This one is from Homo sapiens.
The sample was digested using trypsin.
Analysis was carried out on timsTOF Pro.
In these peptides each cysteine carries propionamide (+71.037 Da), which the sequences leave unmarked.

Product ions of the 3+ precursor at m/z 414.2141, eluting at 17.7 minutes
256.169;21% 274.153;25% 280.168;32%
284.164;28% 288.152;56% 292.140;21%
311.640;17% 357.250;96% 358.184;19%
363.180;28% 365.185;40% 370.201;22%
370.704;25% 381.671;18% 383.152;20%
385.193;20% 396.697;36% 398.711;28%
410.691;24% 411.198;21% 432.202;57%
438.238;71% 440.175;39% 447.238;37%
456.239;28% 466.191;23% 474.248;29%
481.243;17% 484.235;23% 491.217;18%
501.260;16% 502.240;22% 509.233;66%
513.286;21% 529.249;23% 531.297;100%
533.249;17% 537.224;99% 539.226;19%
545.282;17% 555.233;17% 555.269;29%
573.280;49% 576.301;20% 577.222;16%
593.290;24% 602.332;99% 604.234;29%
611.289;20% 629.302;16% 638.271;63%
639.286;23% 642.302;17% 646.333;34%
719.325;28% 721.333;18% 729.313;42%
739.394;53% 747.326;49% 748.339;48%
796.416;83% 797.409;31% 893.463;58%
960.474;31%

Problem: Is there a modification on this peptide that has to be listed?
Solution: Yes, as follows: oxidation on M1.

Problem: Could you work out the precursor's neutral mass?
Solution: First m/z − 1.00728, then × 3: 1239.620 Da.

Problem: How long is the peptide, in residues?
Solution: 11 amino acid residues.

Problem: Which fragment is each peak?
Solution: y3 (357.250); y4 (531.297); y5 (602.332); y6 (739.394); y6 2+ (370.201); y7 (796.416); y7 2+ (398.711); y8 (893.463); y8 2+ (447.238); b9 2+ (491.217); y4-H2O (513.286); b5-CH4SO (438.238); b7-CH4SO (646.333); int PGH (292.140); int PGHA (363.180); int HAC (383.152); int CPI (385.193); int GHAC (440.175); int PGHAC (537.224)

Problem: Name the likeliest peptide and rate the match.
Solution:
1. M[Oxidation]VTPGHACPIK - confident

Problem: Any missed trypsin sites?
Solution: No missed cleavages.

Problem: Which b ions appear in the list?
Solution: b9.